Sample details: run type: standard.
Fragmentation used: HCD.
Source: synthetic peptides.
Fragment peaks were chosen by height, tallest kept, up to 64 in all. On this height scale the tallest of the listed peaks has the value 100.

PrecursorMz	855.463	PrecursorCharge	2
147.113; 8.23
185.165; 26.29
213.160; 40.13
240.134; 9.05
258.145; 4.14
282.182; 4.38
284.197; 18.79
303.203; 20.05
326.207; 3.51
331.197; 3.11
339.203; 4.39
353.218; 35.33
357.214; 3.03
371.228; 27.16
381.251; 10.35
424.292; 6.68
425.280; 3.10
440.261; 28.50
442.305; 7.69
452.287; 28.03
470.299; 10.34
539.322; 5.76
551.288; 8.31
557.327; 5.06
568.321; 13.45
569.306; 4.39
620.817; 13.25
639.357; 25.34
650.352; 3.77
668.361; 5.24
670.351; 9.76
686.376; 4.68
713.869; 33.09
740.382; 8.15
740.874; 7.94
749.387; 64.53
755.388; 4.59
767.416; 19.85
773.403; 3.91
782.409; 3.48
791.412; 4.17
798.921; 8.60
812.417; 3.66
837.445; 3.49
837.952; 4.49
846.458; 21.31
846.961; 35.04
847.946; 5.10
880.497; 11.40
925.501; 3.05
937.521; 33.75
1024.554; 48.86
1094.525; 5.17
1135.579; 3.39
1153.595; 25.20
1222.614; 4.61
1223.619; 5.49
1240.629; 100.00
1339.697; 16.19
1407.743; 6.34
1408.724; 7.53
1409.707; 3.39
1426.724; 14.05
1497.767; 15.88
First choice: LVASVSESGLQAQHGVK
Certainty: confident
Modifications: none
Calculated monoisotopic mass: 1708.9108 Da
Matched intensity: 92%
Observed mass: 1708.911 Da
Order not fixed by the main ion series: G15-V16
Ions assigned: 147.11 -> y1, 185.17 -> a2, 213.16 -> b2, 240.13 -> int(VAS-H2O), 258.15 -> int(VAS), 284.20 -> b3, 303.20 -> y3, 353.22 -> b4-H2O, 357.21 -> int(VASV), 371.23 -> b4, 440.26 -> y4, 442.31 -> a5, 452.29 -> b5-H2O, 470.30 -> b5, 539.32 -> b6-H2O, 551.29 -> y5-NH3, 557.33 -> b6, 568.32 -> y5, 620.82 -> y12²⁺, 639.36 -> y6, 668.36 -> b7-H2O, 670.35 -> y13²⁺, 686.38 -> b7, 713.87 -> y14²⁺, 740.38 -> y15-H2O²⁺, 740.87 -> y15-NH3²⁺, 749.39 -> y15²⁺, 755.39 -> b8-H2O, 767.42 -> y7, 773.40 -> b8, 782.41 -> b16²⁺, 798.92 -> y16²⁺, 812.42 -> b9-H2O, 846.46 -> precursor-H2O²⁺, 846.96 -> precursor-H2O²⁺ 13C, 880.50 -> y8, 925.50 -> b10-H2O, 937.52 -> y9, 1024.55 -> y10, 1135.58 -> y11-H2O, 1153.60 -> y11, 1222.61 -> y12-H2O, 1223.62 -> y12-H2O 13C, 1240.63 -> y12, 1339.70 -> y13, 1408.72 -> y14-H2O, 1409.71 -> y14-NH3, 1426.72 -> y14, 1497.77 -> y15